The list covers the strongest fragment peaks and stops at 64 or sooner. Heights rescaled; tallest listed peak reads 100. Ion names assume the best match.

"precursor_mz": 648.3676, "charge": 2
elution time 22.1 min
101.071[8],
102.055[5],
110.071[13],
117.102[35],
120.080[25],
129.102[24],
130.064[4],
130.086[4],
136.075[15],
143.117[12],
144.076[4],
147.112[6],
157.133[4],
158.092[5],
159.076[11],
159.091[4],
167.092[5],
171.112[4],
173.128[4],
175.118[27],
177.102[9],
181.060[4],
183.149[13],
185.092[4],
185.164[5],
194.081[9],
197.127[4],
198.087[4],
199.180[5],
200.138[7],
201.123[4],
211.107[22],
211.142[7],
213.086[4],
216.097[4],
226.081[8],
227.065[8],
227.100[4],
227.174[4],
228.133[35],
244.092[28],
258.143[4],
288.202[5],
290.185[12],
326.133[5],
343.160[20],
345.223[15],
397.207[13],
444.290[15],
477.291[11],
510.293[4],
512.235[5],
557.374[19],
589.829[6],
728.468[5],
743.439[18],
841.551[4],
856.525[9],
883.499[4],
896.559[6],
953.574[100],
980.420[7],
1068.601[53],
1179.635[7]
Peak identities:
| m/z | ion |
|---|---|
| 101.071 | Imm-Q |
| 143.117 | int(GL-28) |
| 158.092 | y1-17 |
| 171.112 | int(GL) |
| 175.118 | y1 |
| 183.149 | int(PL-28) |
| 185.092 | int(DP-28) |
| 200.138 | a2 |
| 211.107 | b2-17 |
| 211.142 | int(PL) |
| 213.086 | int(DP) |
| 216.097 | int(QD-28) |
| 228.133 | b2 |
| 244.092 | int(QD) |
| 288.202 | y2 |
| 326.133 | b3-17 |
| 343.160 | b3 |
| 345.223 | y3 |
| 397.207 | int(PLE(+57.02)) |
| 444.290 | y4 |
| 477.291 | y8^2+ |
| 510.293 | int(PLE(+57.02)I) |
| 512.235 | int(DPLE(+57.02)) |
| 557.374 | y5 |
| 589.829 | y10-18^2+ |
| 743.439 | y6 |
| 856.525 | y7 |
| 953.574 | y8 |
| 1068.601 | y9 |
| 1179.635 | y10-17 |
Candidates:
1. VQDPLE(+57.02)IVGLR 0.90
PTMs: carbamidomethylation on E6 | Formula: C57H98N16O18 | Cleavages seen: 9 of 10 | Measured neutral mass: 1294.721 Da

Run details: Protein digestion was performed with trypsin. Spectra were recorded on Q Exactive HF using HCD fragmentation.